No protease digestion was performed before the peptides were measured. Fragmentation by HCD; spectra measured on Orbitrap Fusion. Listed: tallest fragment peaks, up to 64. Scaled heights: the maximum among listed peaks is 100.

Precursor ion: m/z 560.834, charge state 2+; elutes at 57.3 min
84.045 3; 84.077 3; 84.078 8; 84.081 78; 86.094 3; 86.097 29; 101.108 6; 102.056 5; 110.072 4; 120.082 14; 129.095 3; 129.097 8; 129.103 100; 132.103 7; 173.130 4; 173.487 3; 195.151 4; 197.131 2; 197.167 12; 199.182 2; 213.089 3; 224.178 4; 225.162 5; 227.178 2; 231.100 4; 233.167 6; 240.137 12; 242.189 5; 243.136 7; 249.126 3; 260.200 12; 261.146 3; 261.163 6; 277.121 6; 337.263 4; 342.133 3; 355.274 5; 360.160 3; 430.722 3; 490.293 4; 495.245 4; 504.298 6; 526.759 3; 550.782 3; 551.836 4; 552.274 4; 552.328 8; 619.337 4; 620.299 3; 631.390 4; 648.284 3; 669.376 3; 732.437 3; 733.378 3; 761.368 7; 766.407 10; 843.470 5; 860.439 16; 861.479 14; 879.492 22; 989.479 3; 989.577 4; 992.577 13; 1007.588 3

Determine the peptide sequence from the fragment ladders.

For the precursor at m/z 560.834 in charge state 2+, the neutral mass is 1119.653 Da.

y series read C-terminus first; origin at water plus a proton (19.018):
y1 132.103: +113.085 = L/I
y2 260.200: +128.097 = K
y4 490.293: +230.093 = possibly E + T, or M + V (order not shown)
y5 619.337: +129.044 = E
y6 766.407: +147.070 = F
y7 879.492: +113.085 = L/I
y8 992.577: +113.085 = L/I
Whole peptide (MH+) minus the last y ion: 128.08 = K

For the b series, read from the N-terminus and start from a proton (1.007):
b2 242.189: +241.182 = possibly K + L/I (order not shown)
b3 355.274: +113.085 = L/I
b5 631.390: +276.116 = possibly E + F (order not shown)
b6 732.437: +101.047 = T
b7 861.479: +129.042 = E
b8 989.577: +128.098 = K
Final b -> MH+ less water: 113.07 = L/I

The spectrum is assigned to KLLFETEKI, calculated mass 1119.654 Da. The masses do not tell L from I, so that choice is not read from the ladders.

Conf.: 0.99
What each peak is: 84.045 immonium E-H2O; 84.081 immonium K-NH3; 86.097 immonium L/I; 101.108 a1; 102.056 immonium E; 120.082 immonium F; 132.103 y1; 224.178 b2-H2O; 225.162 b2-NH3; 242.189 b2; 260.200 y2; 337.263 b3-H2O; 355.274 b3; 490.293 y4; 551.836 p-H2O++; 552.328 p-NH3++; 619.337 y5; 631.390 b5; 732.437 b6; 766.407 y6; 843.470 b7-H2O; 861.479 b7; 879.492 y7; 989.577 b8; 992.577 y8